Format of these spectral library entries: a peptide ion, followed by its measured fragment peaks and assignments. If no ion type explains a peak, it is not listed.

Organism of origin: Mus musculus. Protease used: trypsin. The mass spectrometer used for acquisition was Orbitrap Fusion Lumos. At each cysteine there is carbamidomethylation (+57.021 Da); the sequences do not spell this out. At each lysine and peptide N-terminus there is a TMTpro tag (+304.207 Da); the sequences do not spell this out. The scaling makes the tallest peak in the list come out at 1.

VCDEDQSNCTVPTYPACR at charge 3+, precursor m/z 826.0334
136.075 : 0.213 <Y immonium>
158.092 : 0.095 <y1-NH3>
175.118 : 0.527 <y1>
305.214 : 0.540 <cleaved tag>
376.288 : 0.092 <a1>
404.282 : 0.741 <b1>
486.212 : 0.108 <y4-NH3>
503.238 : 0.493 <y4>
564.314 : 0.126 <b2>
666.303 : 0.105 <y5>
679.339 : 0.306 <b3>
808.381 : 0.323 <b4>
864.400 : 1.000 <y7>
923.407 : 0.384 <b5>
1064.518 : 0.129 <y9>
Match confidence: near certain

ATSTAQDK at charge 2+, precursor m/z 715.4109
305.214 : 0.692 <cleaved tag>
348.256 : 0.369 <a1>
376.251 : 0.897 <b1>
449.304 : 0.108 <a2>
451.319 : 1.000 <y1>
477.298 : 0.394 <b2>
536.336 : 0.094 <a3>
564.330 : 0.276 <b3>
566.346 : 0.394 <y2>
637.383 : 0.161 <a4>
647.367 : 0.176 <b4-H2O>
665.378 : 0.438 <b4>
694.404 : 0.340 <y3>
708.420 : 0.110 <a5>
718.404 : 0.149 <b5-H2O>
736.415 : 0.327 <b5>
765.442 : 0.296 <y4>
864.473 : 0.298 <b6>
866.488 : 0.152 <y5>
953.519 : 0.179 <y6>
979.498 : 0.462 <b7>
1054.567 : 0.229 <y7>
Match confidence: near certain

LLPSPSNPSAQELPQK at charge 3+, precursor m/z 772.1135
157.097 : 0.049 <internal PS-CO>
167.081 : 0.115 <internal PS-H2O>
185.091 : 0.099 <internal PS>
258.108 : 0.059 <internal QE>
281.124 : 0.102 <internal PSN-H2O>
299.134 : 0.192 <internal PSN>
305.214 : 0.255 <cleaved tag>
384.187 : 0.099 <internal PSAQ>
390.303 : 0.096 <a1>
418.298 : 0.475 <b1>
451.319 : 0.539 <y1>
513.229 : 0.090 <internal PSAQE>
531.382 : 0.795 <b2>
562.351 : 0.065 <y2-NH3>
579.378 : 0.128 <y2>
676.430 : 1.000 <y3>
687.471 : 0.059 <a4>
697.456 : 0.088 <b4-H2O>
715.466 : 0.441 <b4>
789.514 : 0.091 <y4>
899.550 : 0.083 <b6>
985.597 : 0.063 <a7>
1013.592 : 0.382 <b7>
Match confidence: near certain

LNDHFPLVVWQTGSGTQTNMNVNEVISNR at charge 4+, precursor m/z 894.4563
110.071 : 0.166 <H immonium>
120.080 : 0.078 <F immonium>
159.091 : 0.116 <W immonium>
175.118 : 0.135 <y1>
183.149 : 0.094 <internal PL-CO>
211.143 : 0.151 <internal PL>
310.212 : 0.168 <internal PLV>
343.159 : 0.101 <internal VNE>
376.193 : 0.257 <y3>
409.280 : 0.079 <internal PLVV>
418.298 : 0.081 <b1>
489.277 : 0.188 <y4>
532.341 : 0.073 <b2>
588.345 : 0.195 <y5>
647.367 : 0.434 <b3>
717.387 : 0.107 <y6>
756.431 : 0.397 <a4>
784.426 : 0.941 <b4>
831.430 : 0.385 <y7>
903.499 : 0.287 <a5>
913.483 : 0.074 <b5-H2O>
930.497 : 0.160 <y8>
931.494 : 1.000 <b5>
1028.547 : 0.152 <b6>
1044.540 : 0.313 <y9>
1113.634 : 0.154 <a7>
1141.630 : 0.610 <b7>
1175.580 : 0.178 <y10>
1212.703 : 0.201 <a8>
1240.698 : 0.585 <b8>
1289.623 : 0.134 <y11>
1339.767 : 0.435 <b9>
1390.670 : 0.140 <y12>
1653.904 : 0.108 <b11>
Match confidence: near certain

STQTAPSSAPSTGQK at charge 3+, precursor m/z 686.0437
157.097 : 0.152 <internal PS-CO>
167.081 : 0.170 <internal PS-H2O>
185.092 : 0.169 <internal PS>
305.214 : 0.248 <cleaved tag>
392.246 : 0.191 <b1>
451.319 : 0.617 <y1>
493.293 : 0.259 <b2>
579.378 : 0.127 <y2>
621.352 : 0.464 <b3>
636.399 : 0.407 <y3>
694.404 : 0.126 <a4>
704.389 : 0.833 <b4-H2O>
722.399 : 0.661 <b4>
737.447 : 0.209 <y4>
765.441 : 0.194 <a5>
775.425 : 0.356 <b5-H2O>
793.436 : 1.000 <b5>
824.479 : 0.155 <y5>
921.531 : 0.825 <y6>
Match confidence: near certain